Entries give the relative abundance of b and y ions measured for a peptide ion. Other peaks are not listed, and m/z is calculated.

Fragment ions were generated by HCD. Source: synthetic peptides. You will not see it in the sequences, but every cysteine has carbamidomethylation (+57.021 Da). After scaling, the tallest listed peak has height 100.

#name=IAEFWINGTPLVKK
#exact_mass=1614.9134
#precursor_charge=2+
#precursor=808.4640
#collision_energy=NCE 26
peak | MZ | rel. int. | label
1 | 147.113 | 22 | y1
2 | 185.128 | 35 | b2
3 | 275.208 | 44 | y2
4 | 314.171 | 58 | b3
5 | 374.276 | 12 | y3
6 | 461.239 | 28 | b4
7 | 578.348 | 19 | y10 2+
8 | 584.413 | 40 | y5
9 | 647.319 | 45 | b5
10 | 651.882 | 42 | y11 2+
11 | 716.403 | 72 | y12 2+
12 | 751.922 | 49 | y13 2+
13 | 760.403 | 19 | b6
14 | 856.525 | 86 | y8
15 | 969.609 | 100 | y9
16 | 1032.515 | 11 | b9
17 | 1155.688 | 92 | y10
18 | 1242.652 | 10 | b11
19 | 1302.757 | 14 | y11
20 | 1431.799 | 8 | y12

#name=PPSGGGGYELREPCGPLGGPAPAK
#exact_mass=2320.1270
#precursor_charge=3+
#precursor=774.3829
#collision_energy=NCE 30
peak | MZ | rel. int. | label
1 | 147.113 | 26 | y1
2 | 195.113 | 7 | b2
3 | 218.150 | 11 | y2
4 | 282.145 | 7 | b3
5 | 315.203 | 100 | y3
6 | 339.166 | 2 | b4
7 | 386.240 | 3 | y4
8 | 404.240 | 2 | y9 2+
9 | 453.209 | 2 | b6
10 | 483.293 | 6 | y5
11 | 510.231 | 1 | b7
12 | 536.265 | 5 | b11 2+
13 | 540.314 | 8 | y6
14 | 561.292 | 5 | y12 2+
15 | 597.336 | 12 | y7
16 | 600.786 | 9 | b12 2+
17 | 673.294 | 2 | b8
18 | 703.864 | 3 | y14 2+
19 | 729.328 | 5 | b14 2+
20 | 757.838 | 18 | b15 2+
21 | 760.406 | 30 | y15 2+
22 | 802.337 | 15 | b9
23 | 806.365 | 3 | b16 2+
24 | 824.927 | 6 | y16 2+
25 | 862.907 | 11 | b17 2+
26 | 864.494 | 6 | y10
27 | 891.417 | 10 | b18 2+
28 | 906.459 | 6 | y17 2+
29 | 915.421 | 2 | b10
30 | 919.928 | 36 | b19 2+
31 | 934.970 | 5 | y18 2+
32 | 963.481 | 8 | y19 2+
33 | 968.455 | 4 | b20 2+
34 | 991.991 | 8 | y20 2+
35 | 1003.973 | 51 | b21 2+
36 | 1020.502 | 24 | y21 2+
37 | 1024.524 | 3 | y11
38 | 1064.018 | 40 | y22 2+
39 | 1088.018 | 6 | b23 2+
40 | 1112.544 | 35 | y23 2+
41 | 1121.577 | 9 | y12
42 | 1250.620 | 3 | y13

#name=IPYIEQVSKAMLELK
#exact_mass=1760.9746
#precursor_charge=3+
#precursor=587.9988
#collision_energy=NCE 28
peak | MZ | rel. int. | label
1 | 147.113 | 13 | y1
2 | 211.144 | 13 | b2
3 | 260.197 | 23 | y2
4 | 374.207 | 6 | b3
5 | 460.268 | 2 | y8 2+
6 | 487.292 | 2 | b4
7 | 509.802 | 2 | y9 2+
8 | 565.316 | 2 | b10 2+
9 | 573.831 | 3 | y10 2+
10 | 630.836 | 3 | b11 2+
11 | 633.364 | 4 | y5
12 | 638.352 | 15 | y11 2+
13 | 687.378 | 2 | b12 2+
14 | 694.895 | 29 | y12 2+
15 | 704.401 | 7 | y6
16 | 744.393 | 5 | b6
17 | 751.900 | 15 | b13 2+
18 | 776.426 | 77 | y13 2+
19 | 824.953 | 100 | y14 2+
20 | 843.461 | 3 | b7
21 | 919.528 | 5 | y8
22 | 1018.597 | 2 | y9
23 | 1275.698 | 2 | y11

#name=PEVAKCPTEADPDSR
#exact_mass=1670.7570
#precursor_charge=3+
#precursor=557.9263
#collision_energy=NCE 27
peak | MZ | rel. int. | label
1 | 175.119 | 4 | y1
2 | 227.103 | 80 | b2
3 | 237.619 | 8 | y4 2+
4 | 262.151 | 98 | y2
5 | 263.155 | 7 | b5 2+
6 | 326.171 | 25 | b3
7 | 343.171 | 9 | b6 2+
8 | 391.697 | 7 | b7 2+
9 | 397.208 | 11 | b4
10 | 442.221 | 17 | b8 2+
11 | 474.231 | 85 | y4
12 | 494.223 | 16 | y9 2+
13 | 506.742 | 22 | b9 2+
14 | 525.303 | 6 | b5
15 | 542.261 | 12 | b10 2+
16 | 574.238 | 13 | y10 2+
17 | 589.258 | 16 | y5
18 | 599.774 | 59 | b11 2+
19 | 638.285 | 13 | y11 2+
20 | 660.295 | 31 | y6
21 | 673.804 | 44 | y12 2+
22 | 685.334 | 14 | b6
23 | 705.814 | 33 | b13 2+
24 | 723.338 | 100 | y13 2+
25 | 787.859 | 49 | y14 2+
26 | 789.337 | 23 | y7
27 | 890.385 | 8 | y8
28 | 987.438 | 34 | y9
29 | 1147.468 | 10 | y10

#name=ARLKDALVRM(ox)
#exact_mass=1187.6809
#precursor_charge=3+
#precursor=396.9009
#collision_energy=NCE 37
peak | MZ | rel. int. | label
1 | 166.053 | 8 | y1
2 | 228.146 | 100 | b2
3 | 235.166 | 5 | b4 2+
4 | 267.657 | 3 | y4 2+
5 | 292.679 | 71 | b5 2+
6 | 322.154 | 26 | y2
7 | 328.198 | 20 | b6 2+
8 | 341.230 | 24 | b3
9 | 384.740 | 5 | b7 2+
10 | 421.223 | 90 | y3
11 | 424.737 | 1 | y7 2+
12 | 469.325 | 48 | b4
13 | 534.307 | 29 | y4
14 | 559.329 | 1 | y9 2+
15 | 584.352 | 70 | b5
16 | 605.344 | 11 | y5
17 | 655.389 | 15 | b6
18 | 720.371 | 4 | y6
19 | 768.473 | 4 | b7
20 | 867.541 | 1 | b8

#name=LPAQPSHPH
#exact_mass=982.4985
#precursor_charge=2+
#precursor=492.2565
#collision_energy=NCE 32
peak | MZ | rel. int. | label
1 | 156.077 | 21 | y1
2 | 211.144 | 17 | b2
3 | 253.130 | 58 | y2
4 | 282.181 | 9 | b3
5 | 287.640 | 2 | y5 2+
6 | 351.670 | 1 | y6 2+
7 | 387.188 | 2 | y7 2+
8 | 390.188 | 5 | y3
9 | 410.240 | 16 | b4
10 | 435.714 | 90 | y8 2+
11 | 477.220 | 5 | y4
12 | 574.273 | 100 | y5
13 | 594.325 | 1 | b6
14 | 702.332 | 9 | y6
15 | 731.383 | 13 | b7
16 | 773.369 | 49 | y7
17 | 828.436 | 1 | b8
18 | 870.422 | 16 | y8

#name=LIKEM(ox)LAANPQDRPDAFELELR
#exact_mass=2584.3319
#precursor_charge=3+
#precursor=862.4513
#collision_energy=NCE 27
peak | MZ | rel. int. | label
1 | 175.119 | 53 | y1
2 | 209.126 | 13 | y3 2+
3 | 227.175 | 42 | b2
4 | 288.203 | 88 | y2
5 | 355.270 | 17 | b3
6 | 484.313 | 61 | b4
7 | 530.330 | 24 | y4
8 | 623.333 | 47 | y10 2+
9 | 631.348 | 34 | b5
10 | 744.432 | 30 | b6
11 | 793.402 | 100 | y13 2+
12 | 797.424 | 26 | b14 2+
13 | 850.424 | 65 | y14 2+
14 | 854.938 | 40 | b15 2+
15 | 877.478 | 55 | y7
16 | 885.942 | 82 | y15 2+
17 | 921.461 | 99 | y16 2+
18 | 978.003 | 45 | y17 2+
19 | 1028.512 | 45 | b18 2+
20 | 1051.520 | 50 | y18 2+
21 | 1085.054 | 96 | b19 2+
22 | 1116.042 | 62 | y19 2+
23 | 1180.089 | 31 | y20 2+
24 | 1236.631 | 59 | y21 2+

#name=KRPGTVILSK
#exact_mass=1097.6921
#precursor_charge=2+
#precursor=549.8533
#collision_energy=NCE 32
peak | MZ | rel. int. | label
1 | 147.113 | 60 | y1
2 | 234.145 | 100 | y2
3 | 285.203 | 18 | b2
4 | 320.200 | 8 | b6 2+
5 | 347.229 | 40 | y3
6 | 376.742 | 27 | b7 2+
7 | 433.285 | 14 | b8 2+
8 | 460.313 | 8 | y4
9 | 476.801 | 8 | b9 2+
10 | 639.394 | 25 | b6
11 | 752.478 | 57 | b7
12 | 814.503 | 25 | y8
13 | 865.562 | 58 | b8

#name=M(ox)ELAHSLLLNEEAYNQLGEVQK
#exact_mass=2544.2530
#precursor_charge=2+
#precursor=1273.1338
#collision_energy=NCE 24
peak | MZ | rel. int. | label
1 | 275.171 | 49 | y2
2 | 374.240 | 65 | y3
3 | 390.169 | 21 | b3
4 | 461.206 | 25 | b4
5 | 503.282 | 19 | y4
6 | 560.304 | 100 | y5
7 | 598.265 | 85 | b5
8 | 673.388 | 42 | y6
9 | 685.297 | 72 | b6
10 | 798.381 | 58 | b7
11 | 801.446 | 21 | y7
12 | 911.466 | 84 | b8
13 | 915.489 | 51 | y8
14 | 1024.550 | 68 | b9
15 | 1043.034 | 70 | y18 2+
16 | 1078.553 | 90 | y9
17 | 1086.518 | 19 | b19 2+
18 | 1135.095 | 27 | y20 2+
19 | 1136.052 | 25 | b20 2+
20 | 1138.593 | 34 | b10
21 | 1149.590 | 41 | y10
22 | 1200.081 | 17 | b21 2+
23 | 1267.635 | 34 | b11
24 | 1278.632 | 37 | y11
25 | 1396.678 | 33 | b12
26 | 1407.675 | 31 | y12
27 | 1467.715 | 22 | b13
28 | 1521.718 | 64 | y13
29 | 1630.778 | 23 | b14
30 | 1634.802 | 60 | y14
31 | 1747.886 | 25 | y15
32 | 1948.002 | 24 | y17

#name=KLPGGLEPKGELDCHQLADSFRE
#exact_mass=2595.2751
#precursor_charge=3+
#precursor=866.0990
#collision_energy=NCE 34
peak | MZ | rel. int. | label
1 | 148.060 | 5 | y1
2 | 226.119 | 3 | y3 2+
3 | 242.186 | 23 | b2
4 | 304.162 | 9 | y2
5 | 339.239 | 2 | b3
6 | 451.230 | 8 | y3
7 | 538.262 | 100 | y4
8 | 551.767 | 19 | y9 2+
9 | 566.366 | 2 | b6
10 | 631.783 | 25 | y10 2+
11 | 653.289 | 29 | y5
12 | 689.296 | 6 | y11 2+
13 | 695.409 | 4 | b7
14 | 724.326 | 69 | y6
15 | 745.838 | 12 | y12 2+
16 | 810.360 | 3 | y13 2+
17 | 816.414 | 14 | b15 2+
18 | 837.410 | 78 | y7
19 | 838.870 | 24 | y14 2+
20 | 902.918 | 12 | y15 2+
21 | 951.444 | 76 | y16 2+
22 | 965.469 | 46 | y8
23 | 1015.965 | 4 | y17 2+
24 | 1072.507 | 2 | y18 2+
25 | 1101.018 | 4 | y19 2+
26 | 1102.528 | 16 | y9
27 | 1129.529 | 11 | y20 2+
28 | 1178.055 | 31 | y21 2+
29 | 1262.558 | 15 | y10
30 | 1377.585 | 7 | y11